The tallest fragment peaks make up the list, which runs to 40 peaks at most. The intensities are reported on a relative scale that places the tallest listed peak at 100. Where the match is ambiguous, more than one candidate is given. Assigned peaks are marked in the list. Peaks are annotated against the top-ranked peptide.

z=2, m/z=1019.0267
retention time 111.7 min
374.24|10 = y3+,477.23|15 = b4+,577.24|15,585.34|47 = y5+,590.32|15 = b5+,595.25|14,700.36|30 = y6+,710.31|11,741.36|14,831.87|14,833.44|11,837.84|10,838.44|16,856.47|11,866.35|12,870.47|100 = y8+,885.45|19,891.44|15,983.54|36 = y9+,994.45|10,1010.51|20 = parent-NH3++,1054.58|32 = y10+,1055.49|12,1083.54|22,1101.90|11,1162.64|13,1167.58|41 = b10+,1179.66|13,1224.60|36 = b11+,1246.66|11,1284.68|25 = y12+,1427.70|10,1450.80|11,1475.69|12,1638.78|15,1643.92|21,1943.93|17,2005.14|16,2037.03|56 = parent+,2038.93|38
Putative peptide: LAYELYTEALGIDPNNIK
Confidence: firm
Not ruled out: none
Chemical formula: C93H145N21O30 | Calculated mass: 2036.0466 Da | Error: -3.8 ppm | Explained intensity: 54% | Cleavages seen: 10 of 17 | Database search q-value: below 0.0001 | Taxon: Homo sapiens

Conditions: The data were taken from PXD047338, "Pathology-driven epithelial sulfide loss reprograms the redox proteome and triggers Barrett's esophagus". Species of origin: Homo sapiens. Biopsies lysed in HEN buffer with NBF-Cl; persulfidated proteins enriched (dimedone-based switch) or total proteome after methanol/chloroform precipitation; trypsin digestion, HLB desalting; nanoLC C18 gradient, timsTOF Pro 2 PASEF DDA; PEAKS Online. Sample details: material: esophageal biopsy. The protein sample was treated with trypsin for digestion. MS/MS acquired on timsTOF Pro 2.